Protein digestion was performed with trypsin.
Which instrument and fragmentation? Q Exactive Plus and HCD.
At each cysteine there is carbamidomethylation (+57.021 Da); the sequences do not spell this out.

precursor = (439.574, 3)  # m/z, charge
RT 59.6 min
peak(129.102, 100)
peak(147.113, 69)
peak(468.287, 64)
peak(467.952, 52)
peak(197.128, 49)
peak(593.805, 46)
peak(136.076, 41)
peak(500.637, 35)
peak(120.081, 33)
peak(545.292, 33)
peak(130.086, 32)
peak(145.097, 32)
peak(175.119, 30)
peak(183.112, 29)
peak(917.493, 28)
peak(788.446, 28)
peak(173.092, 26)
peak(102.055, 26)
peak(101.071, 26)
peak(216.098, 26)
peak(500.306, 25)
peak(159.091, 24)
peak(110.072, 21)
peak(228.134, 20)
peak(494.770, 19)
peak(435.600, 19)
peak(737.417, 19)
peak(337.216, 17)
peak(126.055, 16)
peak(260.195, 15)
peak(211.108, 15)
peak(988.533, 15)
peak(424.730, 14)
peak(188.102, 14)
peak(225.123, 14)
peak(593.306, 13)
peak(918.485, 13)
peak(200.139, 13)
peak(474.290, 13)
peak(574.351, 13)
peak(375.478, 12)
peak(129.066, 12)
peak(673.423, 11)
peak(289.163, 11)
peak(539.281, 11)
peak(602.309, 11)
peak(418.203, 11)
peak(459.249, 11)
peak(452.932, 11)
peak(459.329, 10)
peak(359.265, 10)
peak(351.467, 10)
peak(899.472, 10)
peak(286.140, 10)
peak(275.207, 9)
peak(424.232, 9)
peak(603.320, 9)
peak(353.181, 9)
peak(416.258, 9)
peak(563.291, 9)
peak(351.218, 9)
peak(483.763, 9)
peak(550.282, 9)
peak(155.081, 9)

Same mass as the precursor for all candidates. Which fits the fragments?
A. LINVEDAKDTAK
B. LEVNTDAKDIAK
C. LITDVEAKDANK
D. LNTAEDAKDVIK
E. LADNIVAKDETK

D. Matched ions (b and y): 3 for A, 4 for B, 2 for C, 14 for D and 2 for E.

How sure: confident
What each peak is: {"y1-H2O": 129.10, "y1": 147.11, "y11-NH3^2": 593.81, "y10^2": 545.29, "y1-NH3": 130.09, "y8": 917.49, "y7": 788.45, "immonium E": 102.06, "b2": 228.13, "y9^2": 494.77, "y6^2": 337.22, "y2": 260.20, "b2-NH3": 211.11, "y9": 988.53, "y11-H2O^2": 593.31, "a2": 200.14, "y4": 474.29, "y6": 673.42, "y11^2": 602.31, "y8^2": 459.25, "y3": 359.27, "y8-H2O": 899.47}